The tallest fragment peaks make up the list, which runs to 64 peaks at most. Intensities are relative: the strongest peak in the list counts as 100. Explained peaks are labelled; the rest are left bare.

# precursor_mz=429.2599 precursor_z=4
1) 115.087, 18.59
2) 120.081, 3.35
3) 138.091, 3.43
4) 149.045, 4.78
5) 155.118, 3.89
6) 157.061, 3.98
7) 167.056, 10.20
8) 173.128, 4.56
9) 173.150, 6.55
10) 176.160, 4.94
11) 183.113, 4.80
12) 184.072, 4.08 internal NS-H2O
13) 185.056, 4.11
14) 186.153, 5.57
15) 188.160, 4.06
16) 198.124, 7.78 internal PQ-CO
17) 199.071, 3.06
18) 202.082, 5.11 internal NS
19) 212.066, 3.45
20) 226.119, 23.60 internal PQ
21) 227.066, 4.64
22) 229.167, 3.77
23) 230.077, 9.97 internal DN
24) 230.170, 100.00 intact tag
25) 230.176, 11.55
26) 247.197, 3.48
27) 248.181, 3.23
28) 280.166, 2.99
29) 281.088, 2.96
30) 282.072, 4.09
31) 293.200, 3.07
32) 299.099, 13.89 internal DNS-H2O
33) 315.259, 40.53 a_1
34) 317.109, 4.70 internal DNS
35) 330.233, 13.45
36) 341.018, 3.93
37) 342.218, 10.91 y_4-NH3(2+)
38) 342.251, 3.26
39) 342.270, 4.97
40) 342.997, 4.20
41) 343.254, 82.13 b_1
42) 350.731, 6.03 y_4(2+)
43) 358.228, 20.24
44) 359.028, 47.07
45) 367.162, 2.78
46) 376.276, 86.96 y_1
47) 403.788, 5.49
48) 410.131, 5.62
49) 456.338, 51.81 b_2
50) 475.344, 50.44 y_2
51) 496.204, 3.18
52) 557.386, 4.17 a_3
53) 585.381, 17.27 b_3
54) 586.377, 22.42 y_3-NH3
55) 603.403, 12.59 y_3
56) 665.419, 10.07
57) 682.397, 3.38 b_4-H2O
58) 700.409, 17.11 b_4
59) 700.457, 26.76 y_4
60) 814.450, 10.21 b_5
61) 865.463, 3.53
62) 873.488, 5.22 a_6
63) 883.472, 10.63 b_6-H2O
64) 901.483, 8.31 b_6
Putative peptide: (tmt)-ILEDNSIPQVK(tmt) (confidence 0.99)
Modified residues: a TMT 6/10/11-plex tag on the N-terminus and a TMT 6/10/11-plex tag on K11 | Formula: C71[13C]8H134N16[15N]2O23 | Monoisotopic mass: 1713.0078 Da | Cleavages seen: 10 of 10 | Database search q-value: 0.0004 | Precursor neutral mass: 1713.010 Da | Order not fixed by the main ion series: none

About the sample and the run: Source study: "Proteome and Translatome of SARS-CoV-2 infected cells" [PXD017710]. The sample originates from Homo sapiens. Recorded for this sample: run type: fraction series; material: cells; fraction: 4. Digested with trypsin. Instrument: Q Exactive HF, HCD.